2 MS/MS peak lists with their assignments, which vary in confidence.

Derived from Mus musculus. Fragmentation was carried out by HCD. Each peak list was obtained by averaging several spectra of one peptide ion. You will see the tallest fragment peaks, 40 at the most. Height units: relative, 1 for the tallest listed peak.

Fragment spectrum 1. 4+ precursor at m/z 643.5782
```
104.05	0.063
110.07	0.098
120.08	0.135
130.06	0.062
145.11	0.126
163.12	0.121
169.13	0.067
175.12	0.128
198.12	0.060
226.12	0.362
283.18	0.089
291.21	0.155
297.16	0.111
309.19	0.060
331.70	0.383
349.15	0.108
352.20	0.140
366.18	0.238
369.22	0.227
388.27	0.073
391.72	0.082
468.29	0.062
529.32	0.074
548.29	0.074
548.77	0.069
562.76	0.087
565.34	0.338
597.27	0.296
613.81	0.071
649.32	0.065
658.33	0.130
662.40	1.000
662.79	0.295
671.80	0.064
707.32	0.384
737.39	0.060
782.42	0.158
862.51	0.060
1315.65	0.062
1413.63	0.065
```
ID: [iTRAQ4plex]-VERPSS[Phospho]PFSMAPQASLPPVPPR
Assignment confidence: medium
Alternatives: [iTRAQ4plex]-VERPS[Phospho]SPFSMAPQASLPPVPPR (very low)
Too few site-determining ions to place the modification firmly.
Fragment matches for the leading candidate: 104.05 -> Imm-M, 120.08 -> Imm-F, 145.11 -> cleaved tag, 175.12 -> y1, 198.12 -> int PQ-CO, 226.12 -> int PQ, 283.18 -> y5++, 297.16 -> int APQ, 331.70 -> y6++, 352.20 -> y3-NH3, 369.22 -> y3, 391.72 -> b6-H3PO4++, 468.29 -> y4, 529.32 -> b3, 562.76 -> b8++, 565.34 -> y5, 597.27 -> b9-H2O++, 658.33 -> b11-H3PO4++, 662.40 -> y6, 662.79 -> b10-H2O++, 671.80 -> b10++, 707.32 -> b11++, 782.42 -> b6-H3PO4, 862.51 -> y8, 1315.65 -> b11-H3PO4, 1413.63 -> b11

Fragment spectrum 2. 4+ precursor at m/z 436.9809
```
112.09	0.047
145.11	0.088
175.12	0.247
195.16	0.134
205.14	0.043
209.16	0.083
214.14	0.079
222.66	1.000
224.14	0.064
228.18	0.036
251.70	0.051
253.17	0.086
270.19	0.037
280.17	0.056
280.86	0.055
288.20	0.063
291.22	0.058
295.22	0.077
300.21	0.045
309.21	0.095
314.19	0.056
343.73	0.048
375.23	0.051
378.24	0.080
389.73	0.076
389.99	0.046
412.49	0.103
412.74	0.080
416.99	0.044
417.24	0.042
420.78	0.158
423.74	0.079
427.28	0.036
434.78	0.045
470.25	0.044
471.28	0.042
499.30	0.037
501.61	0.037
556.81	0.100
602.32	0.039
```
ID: [iTRAQ4plex]-K[iTRAQ4plex]LSC[Carbamidomethyl]S[Phospho]LEDLRR
Assignment confidence: low
Alternatives: [iTRAQ4plex]-K[iTRAQ4plex]LS[Phospho]C[Carbamidomethyl]SLEDLRR (low)
Too few site-determining ions to place the modification firmly.
Fragment matches for the leading candidate: 112.09 -> Imm-R-NH3, 145.11 -> cleaved tag, 175.12 -> y1, 209.16 -> b1++, 214.14 -> y3-NH3++, 222.66 -> y3++, 270.19 -> int LR, 280.17 -> y4++, 300.21 -> b3-H2O++, 309.21 -> b3++, 314.19 -> y2-NH3, 412.49 -> p-H3PO4++++, 412.74 -> p-H3PO4++++ 13C, 423.74 -> b5-H3PO4++, 427.28 -> y3-NH3, 602.32 -> b8-H3PO4++